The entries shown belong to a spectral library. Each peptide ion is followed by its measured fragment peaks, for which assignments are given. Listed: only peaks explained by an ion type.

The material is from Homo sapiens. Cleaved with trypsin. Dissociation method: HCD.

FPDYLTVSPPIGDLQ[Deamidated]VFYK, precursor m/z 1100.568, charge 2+
1277.678   999 y11; 1364.709   642 y12; 376.149   275 int. PDY; 1564.826   247 y14
489.233   209 int. PDYL; 608.308   207 a5; 636.304   166 b5; 1463.781   164 y13
1180.632   161 y10; 360.154   150 b3; 495.223   149 a4; 818.408   145 b7-H2O
719.341   145 b6-H2O; 523.218   141 b4; 923.451   130 b8; 457.243   125 y3
970.488   123 y8; 836.419   121 b7; 798.442   116 y6; 213.087   112 int. PD
905.433   96 b8-H2O; 737.348   94 b6; 310.176   91 y2; 556.313   81 y4
1677.896   77 y15; 120.081   76 immonium F; 590.280   68 int. PDYLT; 1091.566   57 p-H2O++
480.246   57 int. PPIGD; 685.353   56 y5; 217.134   55 a2; 808.420   50 a7
689.347   50 int. PDYLTV; 1346.686   49 y12-H2O; 147.113   48 y1
Match confidence: 99%